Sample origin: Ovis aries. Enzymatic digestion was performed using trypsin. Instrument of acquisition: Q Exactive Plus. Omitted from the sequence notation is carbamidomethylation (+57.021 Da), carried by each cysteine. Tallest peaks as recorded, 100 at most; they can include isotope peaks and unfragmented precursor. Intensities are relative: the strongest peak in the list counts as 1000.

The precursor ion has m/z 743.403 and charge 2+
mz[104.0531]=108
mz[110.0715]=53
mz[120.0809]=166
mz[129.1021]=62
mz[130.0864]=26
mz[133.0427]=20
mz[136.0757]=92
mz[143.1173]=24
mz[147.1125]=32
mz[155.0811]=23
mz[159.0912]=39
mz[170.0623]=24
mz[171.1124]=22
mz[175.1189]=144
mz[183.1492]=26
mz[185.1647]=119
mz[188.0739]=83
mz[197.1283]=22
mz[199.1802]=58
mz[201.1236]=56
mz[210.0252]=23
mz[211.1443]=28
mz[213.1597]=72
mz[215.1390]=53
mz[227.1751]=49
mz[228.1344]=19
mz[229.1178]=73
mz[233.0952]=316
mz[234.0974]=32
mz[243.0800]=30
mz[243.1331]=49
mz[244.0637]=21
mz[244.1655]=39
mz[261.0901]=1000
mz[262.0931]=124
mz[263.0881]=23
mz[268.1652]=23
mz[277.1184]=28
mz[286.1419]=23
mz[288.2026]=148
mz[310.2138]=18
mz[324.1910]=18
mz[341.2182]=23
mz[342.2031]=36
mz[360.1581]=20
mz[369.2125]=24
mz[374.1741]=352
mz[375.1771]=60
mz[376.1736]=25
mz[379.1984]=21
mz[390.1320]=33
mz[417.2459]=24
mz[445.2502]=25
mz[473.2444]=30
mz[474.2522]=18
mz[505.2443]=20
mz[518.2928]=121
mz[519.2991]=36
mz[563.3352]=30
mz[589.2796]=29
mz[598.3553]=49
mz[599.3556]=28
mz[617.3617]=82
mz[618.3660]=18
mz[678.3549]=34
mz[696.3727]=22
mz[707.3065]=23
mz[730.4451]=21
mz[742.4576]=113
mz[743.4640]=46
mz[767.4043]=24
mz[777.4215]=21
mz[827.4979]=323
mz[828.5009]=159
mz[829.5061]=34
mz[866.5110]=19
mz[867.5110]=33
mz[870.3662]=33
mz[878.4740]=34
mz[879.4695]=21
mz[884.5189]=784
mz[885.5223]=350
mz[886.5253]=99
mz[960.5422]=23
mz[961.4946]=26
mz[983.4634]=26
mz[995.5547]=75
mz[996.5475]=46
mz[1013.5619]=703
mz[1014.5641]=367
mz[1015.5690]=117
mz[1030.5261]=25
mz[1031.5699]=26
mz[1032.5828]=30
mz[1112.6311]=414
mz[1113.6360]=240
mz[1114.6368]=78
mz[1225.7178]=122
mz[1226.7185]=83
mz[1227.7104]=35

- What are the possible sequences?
  MEIVEGPLVTEIR [very high, 99%]

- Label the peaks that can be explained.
  - immonium M, 104.0531
- int. GP, 155.0811
- y1, 175.1189
- int. PL-CO, 183.1492
- int. IV-CO, 185.1647
- int. VT, 201.1236
- int. PL, 211.1443
- int. IV, 213.1597
- int. EI-CO, 215.1390
- int. VE, 229.1178
- a2, 233.0952
- a2 13C, 234.0974
- b2-H2O, 243.0800
- int. EI, 243.1331
- b2, 261.0901
- b2 13C, 262.0931
- int. GPL, 268.1652
- int. VEG, 286.1419
- y2, 288.2026
- int. PLV, 310.2138
- int. EIV-H2O, 324.1910
- int. EIV, 342.2031
- b3, 374.1741
- b3 13C, 375.1771
- y3, 417.2459
- a4, 445.2502
- b4, 473.2444
- b4 13C, 474.2522
- y4, 518.2928
- y4 13C, 519.2991
- y5, 617.3617
- y5 13C, 618.3660
- y6, 730.4451
- y7, 827.4979
- y7 13C, 828.5009
- y7 13C2, 829.5061
- y8-H2O, 866.5110
- y8, 884.5189
- y8 13C, 885.5223
- y8 13C2, 886.5253
- y9-H2O, 995.5547
- y9, 1013.5619
- y9 13C, 1014.5641
- y9 13C2, 1015.5690
- y10, 1112.6311
- y10 13C, 1113.6360
- y10 13C2, 1114.6368
- y11, 1225.7178
- y11 13C, 1226.7185

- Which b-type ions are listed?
  b2, b3 and b4.